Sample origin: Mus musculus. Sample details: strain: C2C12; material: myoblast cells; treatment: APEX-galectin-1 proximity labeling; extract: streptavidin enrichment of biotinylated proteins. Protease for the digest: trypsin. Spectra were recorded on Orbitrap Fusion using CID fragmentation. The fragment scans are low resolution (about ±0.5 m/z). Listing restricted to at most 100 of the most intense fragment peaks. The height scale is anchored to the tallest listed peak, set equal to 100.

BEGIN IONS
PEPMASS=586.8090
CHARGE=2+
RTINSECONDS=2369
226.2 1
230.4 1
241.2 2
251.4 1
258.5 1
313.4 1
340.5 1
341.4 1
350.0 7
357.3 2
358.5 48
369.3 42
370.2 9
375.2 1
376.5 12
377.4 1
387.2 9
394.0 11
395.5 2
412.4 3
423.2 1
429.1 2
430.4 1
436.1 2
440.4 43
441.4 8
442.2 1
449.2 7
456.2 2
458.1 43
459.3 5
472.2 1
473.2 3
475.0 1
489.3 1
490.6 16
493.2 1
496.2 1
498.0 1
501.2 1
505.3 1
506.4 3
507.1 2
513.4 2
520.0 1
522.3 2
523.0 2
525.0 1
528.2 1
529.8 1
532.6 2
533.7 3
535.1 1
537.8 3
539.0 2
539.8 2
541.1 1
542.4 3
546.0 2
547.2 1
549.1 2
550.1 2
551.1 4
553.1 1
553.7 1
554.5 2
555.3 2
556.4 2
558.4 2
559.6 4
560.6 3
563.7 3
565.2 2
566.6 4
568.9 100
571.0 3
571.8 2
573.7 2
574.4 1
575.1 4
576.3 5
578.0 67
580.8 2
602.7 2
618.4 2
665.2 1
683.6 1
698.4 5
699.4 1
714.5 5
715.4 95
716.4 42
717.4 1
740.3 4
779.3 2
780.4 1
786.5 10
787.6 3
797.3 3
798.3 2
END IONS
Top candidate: EEQAPQNK(tmt) 98%
PTMs: a TMT 6/10/11-plex tag on K8
Elemental formula: C46[13C]4H82N13[15N]O18
Precursor error: -0.1 ppm
Share of listed intensity explained: 56%
Bond coverage: 5 of 7
Precursor neutral mass: 1171.603 Da
Stretches of unproven order: E1-Q3
Assignments:
ion	m/z
y4	715.4
prec-H2O^2	578.0
y4^2	358.5
b4 or y6^2	458.1
y4+i	716.4
b3-H2O	369.3
y2	490.6
y1	376.5
y5^2	394.0
y5	786.5
b3	387.2
y4-NH3	698.4
y5+i	787.6
b7	797.3
y3	618.4
b7+i	798.3
y4-NH3+i	699.4
y1+i	377.4